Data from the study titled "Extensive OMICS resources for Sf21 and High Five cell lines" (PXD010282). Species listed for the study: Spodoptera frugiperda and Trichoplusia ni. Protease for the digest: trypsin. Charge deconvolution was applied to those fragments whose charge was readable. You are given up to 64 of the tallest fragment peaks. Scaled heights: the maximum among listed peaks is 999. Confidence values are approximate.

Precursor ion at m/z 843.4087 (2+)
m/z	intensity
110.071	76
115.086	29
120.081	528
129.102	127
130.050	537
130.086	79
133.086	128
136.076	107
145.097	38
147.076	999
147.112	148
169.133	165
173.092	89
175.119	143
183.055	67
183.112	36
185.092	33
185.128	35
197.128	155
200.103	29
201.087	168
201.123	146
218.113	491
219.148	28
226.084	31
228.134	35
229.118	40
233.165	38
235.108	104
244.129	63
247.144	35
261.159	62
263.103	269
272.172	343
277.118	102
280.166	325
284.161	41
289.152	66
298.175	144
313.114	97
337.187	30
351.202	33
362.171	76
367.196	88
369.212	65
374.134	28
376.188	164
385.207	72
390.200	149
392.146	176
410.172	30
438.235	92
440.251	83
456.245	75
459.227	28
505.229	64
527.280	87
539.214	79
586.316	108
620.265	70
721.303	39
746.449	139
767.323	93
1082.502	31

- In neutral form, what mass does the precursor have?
  The calculation (m/z − 1.00728) × 2 returns 1684.803 Da.

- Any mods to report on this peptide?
  No.

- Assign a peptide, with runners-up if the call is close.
  FDIFEDFVSPVTAAQ (confidence 0.98)

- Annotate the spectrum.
  120.081 is imm F | 130.050 is y(1)-NH3+ | 145.097 is int. TA-CO | 147.076 is y(1)+ | 169.133 is int. PV-CO | 173.092 is int. TA | 183.112 is int. VT-H2O | 185.092 is int. SP | 197.128 is int. PV | 200.103 is y(2)-H2O+ | 201.087 is y(2)-NH3+ | 201.123 is int. VT | 218.113 is y(2)+ | 219.148 is int. FV-CO | 229.118 is int. DI | 233.165 is int. IF-CO | 235.108 is a(2)+ | 244.129 is int. TAA | 247.144 is int. FV | 261.159 is int. IF | 263.103 is b(2)+ | 277.118 is int. FE | 280.166 is int. PVT-H2O | 284.161 is int. VSP | 289.152 is y(3)+ | 298.175 is int. PVT | 362.171 is int. DFV | 369.212 is int. PVTA | 374.134 is int. FED-H2O | 376.188 is b(3)+ | 385.207 is int. SPVT | 390.200 is y(4)+ | 392.146 is int. FED | 440.251 is int. PVTAA | 505.229 is int. DIFE | 539.214 is int. FEDF | 586.316 is y(6)+ | 767.323 is b(6)+

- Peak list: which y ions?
  y1, y2, y3, y4 and y6.